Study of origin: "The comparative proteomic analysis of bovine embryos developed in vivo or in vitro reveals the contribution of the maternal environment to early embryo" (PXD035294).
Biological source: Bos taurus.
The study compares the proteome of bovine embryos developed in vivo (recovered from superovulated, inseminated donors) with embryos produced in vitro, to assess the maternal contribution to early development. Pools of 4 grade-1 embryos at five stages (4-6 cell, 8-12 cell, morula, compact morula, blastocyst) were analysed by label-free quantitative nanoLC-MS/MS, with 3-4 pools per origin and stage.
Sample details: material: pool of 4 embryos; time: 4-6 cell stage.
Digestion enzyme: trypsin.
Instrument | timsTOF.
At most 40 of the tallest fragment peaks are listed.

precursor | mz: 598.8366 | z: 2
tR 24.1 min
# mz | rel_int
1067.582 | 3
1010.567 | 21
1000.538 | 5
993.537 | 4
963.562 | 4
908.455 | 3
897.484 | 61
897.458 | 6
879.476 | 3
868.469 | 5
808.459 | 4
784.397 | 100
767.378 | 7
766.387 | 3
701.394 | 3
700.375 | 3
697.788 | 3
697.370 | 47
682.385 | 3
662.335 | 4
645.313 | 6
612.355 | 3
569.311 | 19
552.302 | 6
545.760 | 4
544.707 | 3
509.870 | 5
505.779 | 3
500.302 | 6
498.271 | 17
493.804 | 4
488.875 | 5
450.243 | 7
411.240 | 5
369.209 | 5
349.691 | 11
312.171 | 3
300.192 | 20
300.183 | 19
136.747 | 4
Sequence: SVLLSQASVHR
Estimated probability: 99%
Chemical formula: C51H89N17O16 | Calculated monoisotopic mass: 1195.6673 Da | Backbone bonds with an ion: 8 of 10 | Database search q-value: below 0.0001
Peak identities:
- y2 +HR, 312.17
- y3 +V, 411.24
- y4 +S, 498.27
- y5 +A, 569.31
- y6 +Q, 697.37
- y7 +S, 784.40
- y8 +L, 897.48
- y9 +L, 1010.57
- y9²⁺, 505.78
- b3 +SVL, 300.19
- b5 +LS, 500.30
- y7-H2O, 766.39
- y7-NH3, 767.38
- y8-H2O, 879.48
- y9-NH3, 993.54
- b7-NH3, 682.39
- b9-NH3, 868.47